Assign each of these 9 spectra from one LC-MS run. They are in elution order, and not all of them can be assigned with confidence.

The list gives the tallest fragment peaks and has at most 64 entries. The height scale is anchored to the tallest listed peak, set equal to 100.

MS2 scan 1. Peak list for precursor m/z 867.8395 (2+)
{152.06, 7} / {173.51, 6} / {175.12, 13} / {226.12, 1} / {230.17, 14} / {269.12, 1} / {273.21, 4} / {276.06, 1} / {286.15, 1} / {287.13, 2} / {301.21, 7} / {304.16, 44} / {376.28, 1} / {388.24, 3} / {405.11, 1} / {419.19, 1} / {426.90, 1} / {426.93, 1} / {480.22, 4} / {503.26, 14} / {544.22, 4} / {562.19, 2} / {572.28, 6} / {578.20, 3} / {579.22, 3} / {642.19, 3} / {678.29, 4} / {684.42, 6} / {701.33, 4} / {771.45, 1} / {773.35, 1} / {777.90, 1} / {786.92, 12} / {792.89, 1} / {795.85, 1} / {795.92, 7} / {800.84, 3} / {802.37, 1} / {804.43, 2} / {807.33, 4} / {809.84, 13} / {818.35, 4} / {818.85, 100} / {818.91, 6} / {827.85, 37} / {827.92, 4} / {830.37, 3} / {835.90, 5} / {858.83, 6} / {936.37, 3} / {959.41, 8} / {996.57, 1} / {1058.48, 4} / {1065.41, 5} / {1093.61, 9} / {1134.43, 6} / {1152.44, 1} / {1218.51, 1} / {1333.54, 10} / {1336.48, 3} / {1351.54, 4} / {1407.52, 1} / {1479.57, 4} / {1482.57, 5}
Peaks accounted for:
- 175.12: y1 +R
- 304.16: y2 +E
- 419.19: y3 +D
- 579.22: y4 +C[+57.0215]
- 678.29: y5 +V
- 807.33: y6 +E
- 936.37: y7 +E
- 1065.41: y8 +E
- 301.21: b1 +[+229.1629]-A
- 388.24: b2 +S
- 503.26: b3 +D
- 286.15: y2-H2O
- 287.13: y2-NH3
- 562.19: y4-NH3
- 1134.43: y9-H3PO4
- 1336.48: y11-H3PO4
- 572.28: b4-H3PO4
- 701.33: b5-H3PO4
- 830.37: b6-H3PO4
- 959.41: b7-H3PO4
- 1058.48: b8-H3PO4
- 1218.51: b9-H3PO4
- 1333.54: b10-H3PO4
- 273.21: a1
- 818.85: p-H3PO4(2+)
- 858.83: p-H2O(2+)
- 276.06: internal C[+57.0215]D
- 405.11: internal C[+57.0215]DE
- 230.17: cleaved tag
Peptide: [+229.1629]-ASDS[+79.9663]EEEVC[+57.0215]DER, almost certain
Bond coverage: 11 of 11
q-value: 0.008

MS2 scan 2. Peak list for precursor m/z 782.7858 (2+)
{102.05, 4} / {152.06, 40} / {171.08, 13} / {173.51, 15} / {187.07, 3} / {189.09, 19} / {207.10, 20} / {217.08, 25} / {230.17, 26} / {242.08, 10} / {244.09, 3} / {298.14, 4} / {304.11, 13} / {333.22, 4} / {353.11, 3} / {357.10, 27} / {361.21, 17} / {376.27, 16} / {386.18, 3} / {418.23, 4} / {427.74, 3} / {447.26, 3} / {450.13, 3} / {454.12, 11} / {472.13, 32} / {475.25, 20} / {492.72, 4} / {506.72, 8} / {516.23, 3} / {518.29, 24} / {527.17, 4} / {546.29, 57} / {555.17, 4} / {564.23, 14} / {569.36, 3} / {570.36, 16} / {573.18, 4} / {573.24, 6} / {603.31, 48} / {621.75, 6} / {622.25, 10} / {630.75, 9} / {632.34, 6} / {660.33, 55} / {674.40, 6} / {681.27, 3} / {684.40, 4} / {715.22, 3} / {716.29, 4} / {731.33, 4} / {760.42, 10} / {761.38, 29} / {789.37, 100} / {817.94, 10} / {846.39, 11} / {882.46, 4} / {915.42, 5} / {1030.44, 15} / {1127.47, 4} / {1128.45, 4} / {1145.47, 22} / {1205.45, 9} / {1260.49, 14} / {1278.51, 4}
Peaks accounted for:
- 207.10: y2 +TS
- 361.21: b1 +[+229.1629]-M
- 418.23: b2 +G
- 475.25: b3 +G
- 546.29: b4 +A
- 603.31: b5 +G
- 660.33: b6 +G
- 789.37: b7 +E
- 846.39: b8 +G
- 189.09: y2-H2O
- 304.11: y3-H2O
- 915.42: b9-H3PO4
- 1030.44: b10-H3PO4
- 1145.47: b11-H3PO4
- 1260.49: b12-H3PO4
- 333.22: a1
- 447.26: a3
- 518.29: a4
- 632.34: a6
- 761.38: a7
- 187.07: internal GE
- 217.08: internal DT
- 244.09: internal GGE
- 102.05: E immonium
- 230.17: cleaved tag
Peptide: [+229.1629]-MGGAGGEGS[+79.9663]DDDTS, almost certain
Bond coverage: 9 of 13
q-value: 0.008

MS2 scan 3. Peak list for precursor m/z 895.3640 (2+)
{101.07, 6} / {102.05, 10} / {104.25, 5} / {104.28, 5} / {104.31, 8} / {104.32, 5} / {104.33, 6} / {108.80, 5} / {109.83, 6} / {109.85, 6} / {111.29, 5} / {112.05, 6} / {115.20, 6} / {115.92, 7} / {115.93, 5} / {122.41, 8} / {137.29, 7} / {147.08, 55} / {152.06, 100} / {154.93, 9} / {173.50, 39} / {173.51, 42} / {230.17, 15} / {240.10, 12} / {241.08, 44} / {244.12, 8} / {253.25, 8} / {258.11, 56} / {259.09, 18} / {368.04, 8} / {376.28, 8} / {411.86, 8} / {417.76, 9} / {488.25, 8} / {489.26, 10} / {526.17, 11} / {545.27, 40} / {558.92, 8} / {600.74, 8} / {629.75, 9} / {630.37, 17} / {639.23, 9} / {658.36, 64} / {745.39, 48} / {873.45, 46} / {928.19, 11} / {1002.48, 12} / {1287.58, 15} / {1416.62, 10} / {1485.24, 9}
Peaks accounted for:
- 147.08: y1 +Q
- 488.25: b2 +[+229.1629]-EE
- 545.27: b3 +G
- 658.36: b4 +I
- 745.39: b5 +S
- 873.45: b6 +Q
- 1002.48: b7 +E
- 258.11: y2-H2O
- 259.09: y2-NH3
- 1287.58: b10-H3PO4
- 1416.62: b11-H3PO4
- 630.37: a4
- 101.07: Q immonium
- 102.05: E immonium
- 230.17: cleaved tag
Peptide: [+229.1629]-EEGISQESS[+79.9663]EEEQ, about even or [+229.1629]-EEGISQES[+79.9663]SEEEQ, about even
The site of the modification is ambiguous.

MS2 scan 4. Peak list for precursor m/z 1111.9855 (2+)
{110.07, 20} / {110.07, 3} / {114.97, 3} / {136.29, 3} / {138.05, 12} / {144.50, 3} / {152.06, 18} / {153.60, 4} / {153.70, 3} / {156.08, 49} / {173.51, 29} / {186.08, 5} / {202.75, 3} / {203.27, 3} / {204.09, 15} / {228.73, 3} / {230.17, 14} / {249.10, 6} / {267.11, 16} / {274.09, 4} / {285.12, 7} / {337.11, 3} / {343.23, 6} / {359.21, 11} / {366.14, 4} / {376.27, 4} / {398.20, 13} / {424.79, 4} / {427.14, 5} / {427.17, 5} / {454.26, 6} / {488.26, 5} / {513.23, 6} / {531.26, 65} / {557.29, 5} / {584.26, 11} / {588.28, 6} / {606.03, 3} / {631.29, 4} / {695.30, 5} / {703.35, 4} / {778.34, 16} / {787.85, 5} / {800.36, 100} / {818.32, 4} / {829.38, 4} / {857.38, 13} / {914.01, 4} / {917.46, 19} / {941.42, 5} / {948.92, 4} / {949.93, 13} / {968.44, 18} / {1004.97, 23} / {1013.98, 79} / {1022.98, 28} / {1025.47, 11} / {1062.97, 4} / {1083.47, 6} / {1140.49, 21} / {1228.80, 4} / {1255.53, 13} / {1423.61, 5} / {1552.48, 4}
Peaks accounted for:
- 156.08: y1 +H
- 285.12: y2 +E
- 398.20: y3 +L
- 513.23: y4 +D
- 584.26: y5 +A
- 968.44: y10
- 1083.47: y11 +D
- 1423.61: y15
- 359.21: b1 +[+229.1629]-E
- 531.26: b3 +GD
- 588.28: b4 +G
- 800.36: b6 +PD
- 857.38: b7 +G
- 1025.47: b9 +PA
- 1140.49: b10 +D
- 1255.53: b11 +D
- 267.11: y2-H2O
- 695.30: y6-NH3
- 110.07: H immonium
- 230.17: cleaved tag
Peptide: [+229.1629]-EGDGPDGPADDGAGAQADLEH, almost certain
Bond coverage: 13 of 20
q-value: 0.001

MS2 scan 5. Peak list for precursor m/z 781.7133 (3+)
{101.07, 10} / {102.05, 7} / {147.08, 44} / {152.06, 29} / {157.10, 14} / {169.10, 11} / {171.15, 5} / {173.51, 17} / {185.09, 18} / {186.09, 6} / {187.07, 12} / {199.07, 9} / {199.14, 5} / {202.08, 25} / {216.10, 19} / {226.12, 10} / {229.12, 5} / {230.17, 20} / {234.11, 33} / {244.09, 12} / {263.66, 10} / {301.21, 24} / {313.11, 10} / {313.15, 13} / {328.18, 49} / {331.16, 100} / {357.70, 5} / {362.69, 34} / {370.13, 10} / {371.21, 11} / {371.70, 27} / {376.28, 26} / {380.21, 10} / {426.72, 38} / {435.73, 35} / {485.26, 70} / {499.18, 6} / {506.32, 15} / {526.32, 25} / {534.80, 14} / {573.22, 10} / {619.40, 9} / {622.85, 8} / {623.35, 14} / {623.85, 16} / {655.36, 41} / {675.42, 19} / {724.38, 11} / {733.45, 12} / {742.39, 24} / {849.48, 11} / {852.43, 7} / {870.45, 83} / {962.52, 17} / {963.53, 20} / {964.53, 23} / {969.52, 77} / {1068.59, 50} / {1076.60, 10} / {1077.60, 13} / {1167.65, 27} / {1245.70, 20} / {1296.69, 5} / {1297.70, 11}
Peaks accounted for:
- 147.08: y1 +Q
- 234.11: y2 +S
- 331.16: y3 +P
- 301.21: b1 +[+229.1629]-A
- 526.32: b3 +PQ
- 655.36: b4 +E
- 742.39: b5 +S
- 870.45: b6 +Q
- 969.52: b7 +V
- 1068.59: b8 +V
- 1167.65: b9 +V
- 1296.69: b10 +E
- 216.10: y2-H2O
- 313.15: y3-H2O
- 724.38: b5-H2O
- 852.43: b6-H2O
- 157.10: internal SP-CO
- 171.15: internal VV-CO
- 185.09: internal SP
- 186.09: internal GQ
- 187.07: internal EG
- 199.14: internal VV
- 202.08: internal GGS
- 226.12: internal PQ
- 229.12: internal VE
- 244.09: internal EGG
- 328.18: internal VVE
- 101.07: Q immonium
- 102.05: E immonium
- 230.17: cleaved tag
Peptide: [+229.1629]-APQESQVVVEGGSGEGQGSPSQ, almost certain
Bond coverage: 12 of 21
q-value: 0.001

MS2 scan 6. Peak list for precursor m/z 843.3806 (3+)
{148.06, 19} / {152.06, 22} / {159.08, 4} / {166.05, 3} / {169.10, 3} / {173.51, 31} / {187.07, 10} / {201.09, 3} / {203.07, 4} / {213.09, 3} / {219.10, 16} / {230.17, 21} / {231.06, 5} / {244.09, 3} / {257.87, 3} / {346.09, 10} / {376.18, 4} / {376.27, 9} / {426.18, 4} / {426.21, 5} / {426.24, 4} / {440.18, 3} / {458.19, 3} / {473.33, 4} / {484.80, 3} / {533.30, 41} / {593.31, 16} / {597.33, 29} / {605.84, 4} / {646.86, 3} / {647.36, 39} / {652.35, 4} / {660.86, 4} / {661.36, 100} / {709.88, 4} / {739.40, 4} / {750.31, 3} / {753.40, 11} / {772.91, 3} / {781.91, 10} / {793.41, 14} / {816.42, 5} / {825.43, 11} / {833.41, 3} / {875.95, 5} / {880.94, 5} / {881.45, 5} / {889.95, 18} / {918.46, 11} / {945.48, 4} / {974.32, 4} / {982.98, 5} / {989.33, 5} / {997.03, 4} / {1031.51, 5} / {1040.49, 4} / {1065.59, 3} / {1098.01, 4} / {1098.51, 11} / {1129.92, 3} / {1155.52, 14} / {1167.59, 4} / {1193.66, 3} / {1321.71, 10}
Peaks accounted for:
- 148.06: y1 +E
- 219.10: y2 +A
- 593.31: b3 +[+229.1629]-FTD
- 1065.59: b5 +K[+229.1629]D
- 533.30: b5(2+)
- 1193.66: b6 +Q
- 597.33: b6(2+)
- 1321.71: b7 +Q
- 661.36: b7(2+)
- 709.88: b8(2+) +P
- 753.40: b9(2+) +S
- 781.91: b10(2+) +G
- 825.43: b11(2+) +S
- 889.95: b12(2+) +E
- 918.46: b13(2+) +G
- 982.98: b14(2+) +E
- 1040.49: b15(2+) +D
- 1098.01: b16(2+) +D
- 1155.52: b17(2+) +D
- 201.09: y2-H2O
- 652.35: b7-H2O(2+)
- 772.91: b10-H2O(2+)
- 816.42: b11-H2O(2+)
- 880.94: b12-H2O(2+)
- 159.08: internal EG-CO
- 187.07: internal EG
- 203.07: internal DD-CO
- 231.06: internal DD
- 244.09: internal DQ
- 346.09: internal DDD
- 458.19: internal PSGSE
- 230.17: cleaved tag
- 881.45: b12-H2O(2+)+i
Peptide: [+229.1629]-FTDK[+229.1629]DQQPSGSEGEDDDAE, almost certain
Bond coverage: 15 of 18
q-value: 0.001

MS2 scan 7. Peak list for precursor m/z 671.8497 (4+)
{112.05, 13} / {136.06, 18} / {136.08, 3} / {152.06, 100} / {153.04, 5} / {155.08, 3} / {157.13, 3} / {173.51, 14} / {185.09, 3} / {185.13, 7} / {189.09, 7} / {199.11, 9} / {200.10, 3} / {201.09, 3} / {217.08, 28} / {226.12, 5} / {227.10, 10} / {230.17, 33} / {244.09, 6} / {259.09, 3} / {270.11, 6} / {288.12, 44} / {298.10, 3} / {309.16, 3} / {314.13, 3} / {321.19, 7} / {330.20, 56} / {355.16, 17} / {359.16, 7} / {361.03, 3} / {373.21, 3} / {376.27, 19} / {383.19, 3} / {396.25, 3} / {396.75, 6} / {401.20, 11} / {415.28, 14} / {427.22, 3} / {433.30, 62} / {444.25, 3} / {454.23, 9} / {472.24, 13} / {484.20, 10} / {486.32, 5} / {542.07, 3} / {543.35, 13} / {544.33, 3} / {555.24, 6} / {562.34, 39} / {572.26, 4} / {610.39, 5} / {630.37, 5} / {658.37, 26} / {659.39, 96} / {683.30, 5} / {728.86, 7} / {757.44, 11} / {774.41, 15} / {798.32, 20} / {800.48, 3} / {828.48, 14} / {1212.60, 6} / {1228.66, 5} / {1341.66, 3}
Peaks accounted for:
- 376.27: y1 +K[+229.1629]
- 433.30: y2 +G
- 562.34: y3 +E
- 659.39: y4 +P
- 330.20: y4(2+)
- 774.41: y5 +D
- 728.86: y12(2+)
- 217.08: b2 +SE
- 288.12: b3 +A
- 401.20: b4 +L
- 472.24: b5 +A
- 415.28: y2-H2O
- 544.33: y3-H2O
- 321.19: y4-H2O(2+)
- 270.11: b3-H2O
- 383.19: b4-H2O
- 454.23: b5-H2O
- 189.09: a2
- 373.21: a4
- 444.25: a5
- 155.08: internal PG
- 157.13: internal AL-CO
- 185.13: internal AL
- 199.11: internal PE-CO
- 200.10: internal AQ
- 201.09: internal EA
- 226.12: internal PGA
- 227.10: internal PE
- 244.09: internal QD
- 259.09: internal EE
- 355.16: internal PGAE
- 484.20: internal PGAEE
- 486.32: internal AGK[+229.1629]
- 543.35: internal GAGK[+229.1629]
- 555.24: internal PGAEEA
- 230.17: cleaved tag
Peptide: SEALAVDGAGK[+229.1629]PGAEEAQDPEGK[+229.1629], highly likely
Bond coverage: 10 of 22
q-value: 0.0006

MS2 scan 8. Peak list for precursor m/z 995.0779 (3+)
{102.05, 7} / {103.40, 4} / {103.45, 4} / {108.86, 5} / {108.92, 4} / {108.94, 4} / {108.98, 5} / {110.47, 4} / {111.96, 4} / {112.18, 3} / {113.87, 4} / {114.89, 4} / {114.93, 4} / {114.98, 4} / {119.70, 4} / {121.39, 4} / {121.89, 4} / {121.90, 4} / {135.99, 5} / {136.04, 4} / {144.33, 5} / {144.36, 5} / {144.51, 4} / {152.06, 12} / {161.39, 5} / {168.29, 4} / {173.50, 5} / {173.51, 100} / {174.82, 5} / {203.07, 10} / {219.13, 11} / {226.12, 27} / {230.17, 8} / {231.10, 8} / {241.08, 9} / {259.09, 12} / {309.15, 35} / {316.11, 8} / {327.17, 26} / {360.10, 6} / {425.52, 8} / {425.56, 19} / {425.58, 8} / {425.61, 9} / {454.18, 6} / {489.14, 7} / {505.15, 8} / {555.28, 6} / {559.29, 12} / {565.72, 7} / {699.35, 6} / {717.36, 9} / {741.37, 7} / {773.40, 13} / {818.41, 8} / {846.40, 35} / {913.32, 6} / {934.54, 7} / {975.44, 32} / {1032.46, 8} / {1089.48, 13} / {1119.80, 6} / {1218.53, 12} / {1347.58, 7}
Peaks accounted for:
- 219.13: y2 +SL
- 773.40: y7
- 559.29: b3 +[+229.1629]-EAE
- 717.36: b5 +GT
- 846.40: b6 +E
- 975.44: b7 +E
- 1032.46: b8 +G
- 1089.48: b9 +G
- 1218.53: b10 +E
- 1347.58: b11 +E
- 699.35: b5-H2O
- 818.41: a6
- 309.15: internal PQT-H2O
- 316.11: internal EEG
- 327.17: internal PQT
- 360.10: internal EDD
- 489.14: internal EEDD
- 555.28: internal PQTID
- 102.05: E immonium
- 230.17: cleaved tag
Peptide: [+229.1629]-EAEGTEEGGEEEDDEEMDPQTIDSL, highly likely
Bond coverage: 10 of 24
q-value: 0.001

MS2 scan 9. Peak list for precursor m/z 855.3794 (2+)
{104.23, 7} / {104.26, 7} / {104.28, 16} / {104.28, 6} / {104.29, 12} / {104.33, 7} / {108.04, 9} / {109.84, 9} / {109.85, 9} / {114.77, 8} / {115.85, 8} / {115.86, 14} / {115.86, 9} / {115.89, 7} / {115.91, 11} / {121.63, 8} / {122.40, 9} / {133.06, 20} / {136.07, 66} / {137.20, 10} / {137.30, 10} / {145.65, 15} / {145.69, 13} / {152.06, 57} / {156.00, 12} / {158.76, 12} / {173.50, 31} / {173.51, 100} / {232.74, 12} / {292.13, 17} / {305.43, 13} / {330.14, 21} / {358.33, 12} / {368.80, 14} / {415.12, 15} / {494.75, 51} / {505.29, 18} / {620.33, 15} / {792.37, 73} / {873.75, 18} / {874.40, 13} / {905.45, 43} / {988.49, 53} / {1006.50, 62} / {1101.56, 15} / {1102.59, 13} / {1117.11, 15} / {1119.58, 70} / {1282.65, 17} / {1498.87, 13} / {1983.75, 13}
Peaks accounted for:
- 133.06: y1 +N
- 505.29: b2 +[+229.1629]-FQ
- 620.33: b3 +D
- 792.37: b5 +GD
- 905.45: b6 +L
- 1006.50: b7 +T
- 1119.58: b8 +L
- 1282.65: b9 +Y
- 330.14: y3-H3PO4
- 988.49: b7-H2O
- 292.13: internal YQ
- 136.07: Y immonium
Peptide: [+229.1629]-FQDGDLTLYQS[+79.9663]N, highly likely
Bond coverage: 8 of 11
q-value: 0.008

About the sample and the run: Material from Homo sapiens was analysed. Sample conditions: material: pituitary tumour tissue; clinical group: non-functioning pituitary tumour; extract: TiO2 phosphopeptide enrichment; tmt channels: non-invasive/non-recurrent (126), invasive (127, 129), recurrent (130); fraction: bRPLC fraction 4. Digestion protease: trypsin. Acquisition details: instrument LTQ Orbitrap, fragmentation HCD.